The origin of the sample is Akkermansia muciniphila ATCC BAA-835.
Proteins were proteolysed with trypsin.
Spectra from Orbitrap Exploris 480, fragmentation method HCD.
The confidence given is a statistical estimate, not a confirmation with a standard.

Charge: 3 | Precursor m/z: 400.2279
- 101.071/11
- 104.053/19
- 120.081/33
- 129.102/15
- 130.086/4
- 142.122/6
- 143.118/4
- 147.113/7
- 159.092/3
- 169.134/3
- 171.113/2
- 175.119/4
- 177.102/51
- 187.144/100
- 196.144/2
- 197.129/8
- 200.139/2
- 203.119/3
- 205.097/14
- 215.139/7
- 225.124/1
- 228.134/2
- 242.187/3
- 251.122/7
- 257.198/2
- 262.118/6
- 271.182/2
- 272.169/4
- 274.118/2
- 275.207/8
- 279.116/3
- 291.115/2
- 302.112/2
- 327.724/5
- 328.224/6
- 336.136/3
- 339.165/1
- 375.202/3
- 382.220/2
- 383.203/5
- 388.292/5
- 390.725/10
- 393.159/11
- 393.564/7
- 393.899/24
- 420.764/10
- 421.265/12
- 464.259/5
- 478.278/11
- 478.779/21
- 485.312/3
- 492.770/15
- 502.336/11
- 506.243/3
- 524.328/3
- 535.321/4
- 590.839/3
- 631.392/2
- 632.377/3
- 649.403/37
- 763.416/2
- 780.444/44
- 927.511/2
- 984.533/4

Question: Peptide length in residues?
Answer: Its length is 10 residues.

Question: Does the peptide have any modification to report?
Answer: Negative.

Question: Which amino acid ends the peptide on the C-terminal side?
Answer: Residue: lysine (K).

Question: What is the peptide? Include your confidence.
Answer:
1) TIGFMFNLKK, probability 0.99

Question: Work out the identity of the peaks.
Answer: 147.113: y(1), 275.207: y(2), 388.292: y(3), 502.336: y(4), 649.403: y(5), 780.444: y(6), 390.725: y(6)++, 927.511: y(7), 464.259: y(7)++, 984.533: y(8), 492.770: y(8)++, 215.139: b(2), 129.102: y(1)-H2O, 130.086: y(1)-NH3, 257.198: y(2)-H2O, 485.312: y(4)-NH3, 632.377: y(5)-NH3, 763.416: y(6)-NH3, 197.129: b(2)-H2O, 187.144: a(2), 143.118: internal IG-CO, 171.113: internal IG, 177.102: internal GF-CO, 200.139: internal NL-CO, 205.097: internal GF, 228.134: internal NL, 242.187: internal LK, 251.122: internal FM-CO, 262.118: internal FN, 279.116: internal FM, 336.136: internal GFM, 375.202: internal FNL, 393.159: internal MFN, 506.243: internal MFNL, 104.053: immonium M, 120.081: immonium F

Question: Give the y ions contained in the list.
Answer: y1, y2, y3, y4, y5, y6, y7 and y8.

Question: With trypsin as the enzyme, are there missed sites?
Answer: After K9; 1 in total.

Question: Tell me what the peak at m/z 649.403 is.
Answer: m/z 649.403 is labelled y(5), which refers to the last 5 residues (FNLKK), charge 1+.

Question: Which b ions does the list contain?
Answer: b2.